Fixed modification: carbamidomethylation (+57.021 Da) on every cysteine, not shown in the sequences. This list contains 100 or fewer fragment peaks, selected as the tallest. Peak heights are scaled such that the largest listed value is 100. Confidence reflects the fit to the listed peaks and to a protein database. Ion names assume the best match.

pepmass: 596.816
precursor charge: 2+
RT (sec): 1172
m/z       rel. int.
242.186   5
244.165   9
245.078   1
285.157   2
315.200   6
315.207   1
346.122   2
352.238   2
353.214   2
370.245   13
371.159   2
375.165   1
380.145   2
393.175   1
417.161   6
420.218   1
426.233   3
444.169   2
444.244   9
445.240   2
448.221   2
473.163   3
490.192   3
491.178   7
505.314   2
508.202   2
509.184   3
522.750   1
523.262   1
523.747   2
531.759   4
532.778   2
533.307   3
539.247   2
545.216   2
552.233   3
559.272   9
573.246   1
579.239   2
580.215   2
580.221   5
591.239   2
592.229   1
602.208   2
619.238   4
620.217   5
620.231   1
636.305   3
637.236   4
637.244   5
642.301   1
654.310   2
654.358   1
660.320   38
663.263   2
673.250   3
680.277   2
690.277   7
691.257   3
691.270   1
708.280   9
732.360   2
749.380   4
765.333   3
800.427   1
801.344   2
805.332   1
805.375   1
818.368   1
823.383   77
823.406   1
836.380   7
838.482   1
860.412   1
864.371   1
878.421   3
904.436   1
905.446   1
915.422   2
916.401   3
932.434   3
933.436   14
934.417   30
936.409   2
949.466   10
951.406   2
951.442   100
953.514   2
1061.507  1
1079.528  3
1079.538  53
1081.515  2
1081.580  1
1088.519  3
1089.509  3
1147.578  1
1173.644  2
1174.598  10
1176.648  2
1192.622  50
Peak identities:
b2: 242.186
y2: 244.165
internal-DE: 245.078
y3: 315.200
internal-TDE: 346.122
b3-H2O: 352.238
b3-NH3: 353.214
b3: 370.245
internal-QYT-H2O: 375.165
internal-YTD: 380.145
internal-QYT: 393.175
internal-TDEA: 417.161
y4-H2O: 426.233
y4: 444.244
a4: 505.314
internal-QYTD: 508.202
internal-YTDE: 509.184
y9-NH3 2+: 531.759
b4: 533.307
y5: 559.272
y6-H2O: 642.301
y6: 660.320
b6-NH3: 732.360
b6: 749.380
y7-H2O: 805.375
y7: 823.383
b7-H2O: 860.412
b7: 878.421
b8-NH3: 932.434
y8-H2O: 933.436
y8-NH3: 934.417
b8: 949.466
y8: 951.442
y9: 1079.538
precursor: 1192.622
Proposed sequence: LKQYTDEAPK (confident)
Matched intensity: 74%
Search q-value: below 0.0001
Taxon: Chryseobacterium nematophagum
Residues the ladder does not order: P9-K10

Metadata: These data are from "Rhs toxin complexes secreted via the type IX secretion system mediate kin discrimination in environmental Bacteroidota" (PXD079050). Derived from Chryseobacterium nematophagum. Sample details: material: culture supernatant (secreted proteins); time: overnight culture; extract: TCA precipitation. Digestion of the proteins employed trypsin. For these measurements the instrument was timsTOF HT.